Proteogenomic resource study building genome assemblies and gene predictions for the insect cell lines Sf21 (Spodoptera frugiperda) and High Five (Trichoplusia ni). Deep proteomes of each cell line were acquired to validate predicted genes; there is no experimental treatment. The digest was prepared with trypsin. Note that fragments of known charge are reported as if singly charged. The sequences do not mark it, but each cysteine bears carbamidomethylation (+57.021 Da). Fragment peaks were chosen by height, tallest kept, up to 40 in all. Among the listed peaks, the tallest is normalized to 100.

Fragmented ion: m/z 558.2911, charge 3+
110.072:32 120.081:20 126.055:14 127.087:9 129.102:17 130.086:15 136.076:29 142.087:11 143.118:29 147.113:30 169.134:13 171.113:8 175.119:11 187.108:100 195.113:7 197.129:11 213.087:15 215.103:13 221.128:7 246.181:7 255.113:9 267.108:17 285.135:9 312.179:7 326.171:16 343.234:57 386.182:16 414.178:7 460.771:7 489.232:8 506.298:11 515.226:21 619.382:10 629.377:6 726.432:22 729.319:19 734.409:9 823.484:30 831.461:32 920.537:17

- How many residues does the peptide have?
  It has 14 residues.

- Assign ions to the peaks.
  immonium H (110.072), immonium F (120.081), y1-H2O (129.102), y1-NH3 (130.086), immonium Y (136.076), y1 (147.113), int(PV-CO) (169.134), a2 (187.108), int(PV) (197.129), int(PD) (213.087), b2 (215.103), y2 (246.181), int(HE) (267.108), int(FH) (285.135), int(IPD) (326.171), y3 (343.234), int(TFH) (386.182), int(FHE) (414.178), int(PDLY) (489.232), y4 (506.298), int(TFHE) (515.226), y5 (619.382), b6 (729.319), y6 (734.409), y7 (831.461)

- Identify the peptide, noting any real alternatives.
  1) DVTFHEIPDLYPVK (99%)